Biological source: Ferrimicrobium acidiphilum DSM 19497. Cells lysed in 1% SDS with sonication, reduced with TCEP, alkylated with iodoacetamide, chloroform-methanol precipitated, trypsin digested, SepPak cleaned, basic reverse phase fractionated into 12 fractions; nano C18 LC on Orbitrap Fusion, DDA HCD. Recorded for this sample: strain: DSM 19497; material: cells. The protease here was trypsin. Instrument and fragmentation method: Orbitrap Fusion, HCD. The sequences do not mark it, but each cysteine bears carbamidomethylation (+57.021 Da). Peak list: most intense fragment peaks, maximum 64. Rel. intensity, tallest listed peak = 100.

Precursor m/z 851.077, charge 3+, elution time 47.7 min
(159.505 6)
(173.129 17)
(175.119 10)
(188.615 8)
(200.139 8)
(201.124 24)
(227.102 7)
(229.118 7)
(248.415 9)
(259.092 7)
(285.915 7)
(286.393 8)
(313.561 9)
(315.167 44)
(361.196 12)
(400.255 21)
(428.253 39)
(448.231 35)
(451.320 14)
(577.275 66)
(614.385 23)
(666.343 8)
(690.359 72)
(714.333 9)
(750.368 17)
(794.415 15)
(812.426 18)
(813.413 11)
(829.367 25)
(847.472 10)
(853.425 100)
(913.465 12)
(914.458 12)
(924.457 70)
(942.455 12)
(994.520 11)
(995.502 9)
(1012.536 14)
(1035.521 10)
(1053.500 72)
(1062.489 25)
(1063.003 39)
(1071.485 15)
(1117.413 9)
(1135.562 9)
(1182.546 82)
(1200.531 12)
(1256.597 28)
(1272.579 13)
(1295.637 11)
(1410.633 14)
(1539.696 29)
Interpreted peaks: 173.129 is a2, 175.119 is y1, 201.124 is b2, 227.102 is internal PE, 229.118 is internal VE, 259.092 is internal EE, 315.167 is b3, 361.196 is y2, 400.255 is a4, 428.253 is b4, 448.231 is y3, 577.275 is y4, 690.359 is y5, 794.415 is b8-H2O, 812.426 is b8, 853.425 is y6, 913.465 is b9, 924.457 is y7, 994.520 is b10-H2O, 995.502 is b10-NH3, 1012.536 is b10, 1053.500 is y8, 1062.489 is y18(2+), 1182.546 is y9, 1256.597 is b12, 1295.637 is y10, 1539.696 is y12
Ranking:
1. TVNLPESATVEDIEEAYIESWR: 0.99
Molecular formula: C112H171N27O41; Calculated monoisotopic mass: 2550.2126 Da; Cleavages seen: 16 of 21; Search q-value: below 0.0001; Stretches of unproven order: T1-V2, P5-A8, E11-D12